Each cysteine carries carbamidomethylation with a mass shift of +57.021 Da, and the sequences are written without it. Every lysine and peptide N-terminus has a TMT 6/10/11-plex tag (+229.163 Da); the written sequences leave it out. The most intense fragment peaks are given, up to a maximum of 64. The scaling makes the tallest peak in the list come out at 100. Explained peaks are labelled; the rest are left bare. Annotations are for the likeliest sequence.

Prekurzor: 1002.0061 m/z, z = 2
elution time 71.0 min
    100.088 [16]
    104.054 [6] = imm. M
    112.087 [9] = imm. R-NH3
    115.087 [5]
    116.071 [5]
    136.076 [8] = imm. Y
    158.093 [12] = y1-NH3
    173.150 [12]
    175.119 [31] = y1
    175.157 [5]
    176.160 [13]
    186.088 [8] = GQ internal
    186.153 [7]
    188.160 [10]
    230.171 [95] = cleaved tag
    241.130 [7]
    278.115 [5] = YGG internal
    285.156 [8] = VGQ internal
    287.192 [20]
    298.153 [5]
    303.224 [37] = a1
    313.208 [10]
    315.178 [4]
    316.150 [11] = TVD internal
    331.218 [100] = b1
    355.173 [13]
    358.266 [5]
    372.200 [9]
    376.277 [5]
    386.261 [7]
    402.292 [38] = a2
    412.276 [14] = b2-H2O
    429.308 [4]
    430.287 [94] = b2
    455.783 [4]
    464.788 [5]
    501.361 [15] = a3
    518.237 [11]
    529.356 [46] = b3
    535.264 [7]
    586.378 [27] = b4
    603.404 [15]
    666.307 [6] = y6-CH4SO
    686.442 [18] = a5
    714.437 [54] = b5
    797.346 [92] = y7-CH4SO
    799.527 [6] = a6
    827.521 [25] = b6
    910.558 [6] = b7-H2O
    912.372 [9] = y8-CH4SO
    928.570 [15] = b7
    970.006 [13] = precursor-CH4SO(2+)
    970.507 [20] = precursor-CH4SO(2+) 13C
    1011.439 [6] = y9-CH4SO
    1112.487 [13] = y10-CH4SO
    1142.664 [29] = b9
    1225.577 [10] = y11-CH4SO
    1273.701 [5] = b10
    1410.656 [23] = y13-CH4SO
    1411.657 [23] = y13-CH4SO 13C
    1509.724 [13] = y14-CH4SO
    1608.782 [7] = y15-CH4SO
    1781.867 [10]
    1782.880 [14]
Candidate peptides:
* TVVGQITVDMM(+15.99)YGGMR	65%
* TVVGQITVDMMYGGM(+15.99)R	25%
* TVVGQITVDM(+15.99)MYGGMR	10%
These differ only in where the modification sits.
Measured neutral mass: 2001.998 Da

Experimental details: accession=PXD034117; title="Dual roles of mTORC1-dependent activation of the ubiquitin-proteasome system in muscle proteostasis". Species of origin: Mus musculus. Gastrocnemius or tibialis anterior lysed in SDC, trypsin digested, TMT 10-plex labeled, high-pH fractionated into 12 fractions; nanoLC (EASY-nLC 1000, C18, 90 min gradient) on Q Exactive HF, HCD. Sample conditions: material: skeletal muscle. The proteins had been digested by trypsin. These spectra were measured on Q Exactive HF.